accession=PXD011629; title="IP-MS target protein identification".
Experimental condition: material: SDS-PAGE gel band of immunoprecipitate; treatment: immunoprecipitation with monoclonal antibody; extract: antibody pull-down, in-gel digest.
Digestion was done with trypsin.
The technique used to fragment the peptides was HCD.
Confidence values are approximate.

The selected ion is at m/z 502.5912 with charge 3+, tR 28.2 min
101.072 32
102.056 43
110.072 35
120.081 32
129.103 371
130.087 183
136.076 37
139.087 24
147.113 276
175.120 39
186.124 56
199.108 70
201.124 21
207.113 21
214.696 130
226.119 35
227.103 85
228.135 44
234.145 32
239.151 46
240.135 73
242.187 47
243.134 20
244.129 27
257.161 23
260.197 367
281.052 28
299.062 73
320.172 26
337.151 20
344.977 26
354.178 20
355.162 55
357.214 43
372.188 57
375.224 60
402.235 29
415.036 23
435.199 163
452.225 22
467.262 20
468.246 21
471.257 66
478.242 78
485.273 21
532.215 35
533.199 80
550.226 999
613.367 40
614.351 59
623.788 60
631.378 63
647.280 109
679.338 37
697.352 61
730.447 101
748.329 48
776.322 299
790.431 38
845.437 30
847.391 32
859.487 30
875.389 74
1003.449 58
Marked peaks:
Imm-Q 101.07
Imm-E 102.06
y1-H2O 129.10
y1-NH3 130.09
Imm-Y 136.08
y1 147.11
internal-PE-CO 199.11
internal-PE 227.10
internal-VQ 228.14
y2-H2O 242.19
internal-KD 244.13
internal-QK 257.16
y2 260.20
b2 320.17
y3-H2O 357.21
internal-QKD 372.19
y3 375.22
b3 435.20
internal-VQKD 471.26
internal-EVQK 485.27
b4-H2O 532.22
b4-NH3 533.20
b4 550.23
y5-H2O 613.37
y5-NH3 614.35
b10++ 623.79
y5 631.38
b5 647.28
internal-PEVQKD 697.35
y6 730.45
a6 748.33
b6 776.32
a7 847.39
y7 859.49
b7 875.39
b8 1003.45
What it could be:
1. RYDDPEVQKDIK (confidence 99%)
Chemical formula: C65H104N18O23 | Calculated monoisotopic mass: 1504.7522 Da | Mass error: -0.3 ppm | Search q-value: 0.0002 | From protein: Stress-70 protein, mitochondrial (HSPA9, P38646) | Order not fixed by the main ion series: R1-Y2